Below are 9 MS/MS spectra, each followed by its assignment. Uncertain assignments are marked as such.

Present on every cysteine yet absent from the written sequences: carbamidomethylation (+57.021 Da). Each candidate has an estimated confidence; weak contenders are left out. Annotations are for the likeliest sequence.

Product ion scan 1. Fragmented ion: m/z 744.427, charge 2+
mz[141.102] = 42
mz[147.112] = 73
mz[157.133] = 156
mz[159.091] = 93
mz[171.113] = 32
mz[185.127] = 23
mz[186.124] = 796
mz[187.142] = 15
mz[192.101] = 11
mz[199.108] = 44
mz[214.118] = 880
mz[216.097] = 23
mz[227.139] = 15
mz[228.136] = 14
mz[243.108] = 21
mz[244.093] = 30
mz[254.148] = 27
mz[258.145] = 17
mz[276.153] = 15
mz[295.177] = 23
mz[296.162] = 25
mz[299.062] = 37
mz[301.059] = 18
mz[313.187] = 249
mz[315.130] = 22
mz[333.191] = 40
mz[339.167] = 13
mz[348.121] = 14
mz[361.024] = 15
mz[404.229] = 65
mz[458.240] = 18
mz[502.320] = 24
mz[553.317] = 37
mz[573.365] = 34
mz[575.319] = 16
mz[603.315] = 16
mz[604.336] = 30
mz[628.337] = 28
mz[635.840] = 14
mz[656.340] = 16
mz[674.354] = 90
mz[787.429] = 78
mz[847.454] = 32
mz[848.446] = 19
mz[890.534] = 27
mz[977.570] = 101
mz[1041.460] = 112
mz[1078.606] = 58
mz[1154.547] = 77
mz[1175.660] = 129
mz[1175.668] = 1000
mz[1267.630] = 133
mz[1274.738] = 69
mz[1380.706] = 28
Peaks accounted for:
y1 +K 147.112
y2 +E 276.153
y4 +LI 502.320
y5 +A 573.365
y8 +FGL 890.534
y9 +S 977.570
y10 +T 1078.606
y11 +P 1175.668
y12 +V 1274.738
b2 +NV 214.118
b3 +V 313.187
y2-H2O 258.145
b3-H2O 295.177
b3-NH3 296.162
a2 186.124
int. LA-CO 157.133
int. GL 171.113
int. LA 185.127
int. PT 199.108
int. PTSFGL 603.315
Peptide: NVVPTSFGLALIEK (0.99)
Mods: none; Matched intensity: 73%; Order taken from the database: N1-V2, F7-L9

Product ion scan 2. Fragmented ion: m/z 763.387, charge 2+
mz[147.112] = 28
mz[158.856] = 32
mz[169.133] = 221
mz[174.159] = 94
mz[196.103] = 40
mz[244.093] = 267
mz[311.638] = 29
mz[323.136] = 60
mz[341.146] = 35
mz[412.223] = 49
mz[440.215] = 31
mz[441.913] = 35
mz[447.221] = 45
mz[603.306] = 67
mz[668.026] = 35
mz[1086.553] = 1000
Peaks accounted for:
y1 +K 147.112
y5 447.221
y7 +GV 603.306
y11 1086.553
b2 +EN 244.093
b3 +P 341.146
b4 +V 440.215
b3-H2O 323.136
Peptide: ENPVPLSWGVGEGGK (0.90)
Mods: none; Matched intensity: 74%; Order taken from the database: E1-N2, P5-W8, G9-V10, G11-G14

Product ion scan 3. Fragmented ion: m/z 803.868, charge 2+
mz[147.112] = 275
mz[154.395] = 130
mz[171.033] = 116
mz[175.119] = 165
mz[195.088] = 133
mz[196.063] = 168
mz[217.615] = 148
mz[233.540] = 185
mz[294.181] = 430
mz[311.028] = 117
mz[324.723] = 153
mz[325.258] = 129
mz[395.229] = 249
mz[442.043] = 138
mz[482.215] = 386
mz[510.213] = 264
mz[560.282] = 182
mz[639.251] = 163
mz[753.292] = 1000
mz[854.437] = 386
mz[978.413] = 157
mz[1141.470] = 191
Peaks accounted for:
y1 +K 147.112
y2 +F 294.181
y3 +T 395.229
y7 854.437
b4 510.213
b5 +E 639.251
b6 +N 753.292
b8 +PQ 978.413
b9 +Y 1141.470
a4 482.215
Peptide: [Gln->pyro-Glu]-QNFHENPQYATFK (0.99)
Mods: cyclisation to pyroglutamate on the N-terminus; Matched intensity: 66%; Order taken from the database: Q1-H4, P7-Q8

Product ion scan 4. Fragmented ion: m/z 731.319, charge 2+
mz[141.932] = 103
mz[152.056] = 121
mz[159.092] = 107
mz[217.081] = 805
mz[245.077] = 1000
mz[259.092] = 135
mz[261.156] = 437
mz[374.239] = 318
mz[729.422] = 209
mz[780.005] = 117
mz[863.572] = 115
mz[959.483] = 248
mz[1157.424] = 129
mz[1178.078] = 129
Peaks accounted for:
y3 +GGK 261.156
y4 +L 374.239
y7 +VQQ 729.422
y9 +DD 959.483
b2 +DE 245.077
a2 217.081
int. EE 259.092
Peptide: DEEEDDVQQLGGK (0.90)
Mods: none; Matched intensity: 79%; Order taken from the database: D1-E2, V7-Q9, G11-K13

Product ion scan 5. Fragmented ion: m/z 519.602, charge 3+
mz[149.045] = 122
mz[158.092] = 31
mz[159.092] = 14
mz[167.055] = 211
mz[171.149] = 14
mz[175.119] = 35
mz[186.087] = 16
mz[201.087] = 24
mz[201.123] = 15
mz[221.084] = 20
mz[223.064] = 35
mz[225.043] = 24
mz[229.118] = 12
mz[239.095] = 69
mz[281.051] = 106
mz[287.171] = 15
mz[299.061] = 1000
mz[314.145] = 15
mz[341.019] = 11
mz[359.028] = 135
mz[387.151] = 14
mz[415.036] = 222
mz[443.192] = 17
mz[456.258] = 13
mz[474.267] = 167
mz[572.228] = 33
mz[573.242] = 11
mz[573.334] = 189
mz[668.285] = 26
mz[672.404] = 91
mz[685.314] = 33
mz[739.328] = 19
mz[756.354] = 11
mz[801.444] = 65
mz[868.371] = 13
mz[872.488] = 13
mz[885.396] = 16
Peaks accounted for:
y1 +R 175.119
y4 +EGL 474.267
y5 +V 573.334
y5^2 287.171
y6 +V 672.404
y7 +E 801.444
y8 +A 872.488
b2 +NA 186.087
b3 +Q 314.145
b4 +E 443.192
b5 +E 572.228
b6 +L 685.314
b7 +A 756.354
b8 +E 885.396
y4-H2O 456.258
b6-NH3 668.285
b7-NH3 739.328
b8-NH3 868.371
a2 158.092
int. QEE 387.151
Peptide: NAQEELAEVVEGLR (0.99)
Mods: none; Matched intensity: 29%; Order taken from the database: N1-A2, E11-L13

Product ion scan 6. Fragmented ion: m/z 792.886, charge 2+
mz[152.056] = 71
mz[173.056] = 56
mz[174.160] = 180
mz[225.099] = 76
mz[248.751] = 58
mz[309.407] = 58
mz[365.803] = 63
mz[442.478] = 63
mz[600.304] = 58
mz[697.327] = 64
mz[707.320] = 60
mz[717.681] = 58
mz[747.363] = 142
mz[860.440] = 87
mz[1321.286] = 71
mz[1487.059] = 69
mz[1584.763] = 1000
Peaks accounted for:
y6 747.363
y7 +L 860.440
y5-H2O 600.304
b6-H2O 707.320
b12-NH3^2 697.327
prec 1584.763
Peptide: [Gln->pyro-Glu]-QFLESHLEQVESR (0.60)

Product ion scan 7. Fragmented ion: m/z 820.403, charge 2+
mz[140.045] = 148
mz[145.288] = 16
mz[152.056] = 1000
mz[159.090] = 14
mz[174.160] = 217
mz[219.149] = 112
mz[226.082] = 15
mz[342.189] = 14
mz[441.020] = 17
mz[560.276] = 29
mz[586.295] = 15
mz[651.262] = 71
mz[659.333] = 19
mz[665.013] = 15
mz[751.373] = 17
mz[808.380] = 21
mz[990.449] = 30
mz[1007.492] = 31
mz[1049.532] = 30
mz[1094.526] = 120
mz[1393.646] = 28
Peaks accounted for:
y7 808.380
y9 +LQ 1049.532
y12 +TDQ 1393.646
a2 219.149
Peptide: FVTDQLQAQEFDAK (0.60)

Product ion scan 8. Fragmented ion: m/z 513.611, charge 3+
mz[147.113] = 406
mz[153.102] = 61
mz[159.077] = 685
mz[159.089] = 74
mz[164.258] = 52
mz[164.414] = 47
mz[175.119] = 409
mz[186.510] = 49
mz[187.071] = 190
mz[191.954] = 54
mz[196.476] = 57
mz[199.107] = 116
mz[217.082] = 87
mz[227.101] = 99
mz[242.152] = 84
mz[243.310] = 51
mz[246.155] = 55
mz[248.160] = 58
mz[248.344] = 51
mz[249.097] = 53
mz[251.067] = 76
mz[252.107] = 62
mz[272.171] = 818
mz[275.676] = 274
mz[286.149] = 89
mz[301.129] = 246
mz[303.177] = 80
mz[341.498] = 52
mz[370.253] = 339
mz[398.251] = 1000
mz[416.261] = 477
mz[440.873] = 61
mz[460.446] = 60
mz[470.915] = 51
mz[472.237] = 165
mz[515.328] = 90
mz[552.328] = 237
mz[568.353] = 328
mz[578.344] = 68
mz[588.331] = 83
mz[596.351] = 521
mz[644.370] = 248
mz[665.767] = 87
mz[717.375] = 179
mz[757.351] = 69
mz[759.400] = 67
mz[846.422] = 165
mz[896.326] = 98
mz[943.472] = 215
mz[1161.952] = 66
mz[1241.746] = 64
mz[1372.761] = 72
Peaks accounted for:
y1 +K 147.113
y5 588.331
y6 +E 717.375
y7 +E 846.422
y8 +P 943.472
y8^2 472.237
b4 398.251
b5^2 +P 248.160
b6 +T 596.351
b6-H2O 578.344
a4 370.253
a6 568.353
int. AGL 242.152
Peptide: RAGLPTPEEAEQIK (0.99)
Mods: none; Matched intensity: 39%; Order taken from the database: R1-L4, A10-I13

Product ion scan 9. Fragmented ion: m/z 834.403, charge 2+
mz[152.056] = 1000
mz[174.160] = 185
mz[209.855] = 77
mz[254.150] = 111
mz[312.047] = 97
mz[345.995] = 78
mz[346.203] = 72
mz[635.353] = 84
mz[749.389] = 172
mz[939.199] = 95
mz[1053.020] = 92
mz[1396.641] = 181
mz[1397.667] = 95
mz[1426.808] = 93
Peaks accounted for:
y6 749.389
y12 1396.641
b3-H2O 254.150
Peptide: ATVGCDTTITLECVK (0.60)

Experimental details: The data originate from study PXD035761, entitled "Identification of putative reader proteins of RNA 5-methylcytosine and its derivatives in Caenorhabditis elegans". Species: Caenorhabditis elegans. The protease here was trypsin. The instrument was Q Exactive. Processing: isotope clusters collapsed and converted to charge 1; other peaks left as measured.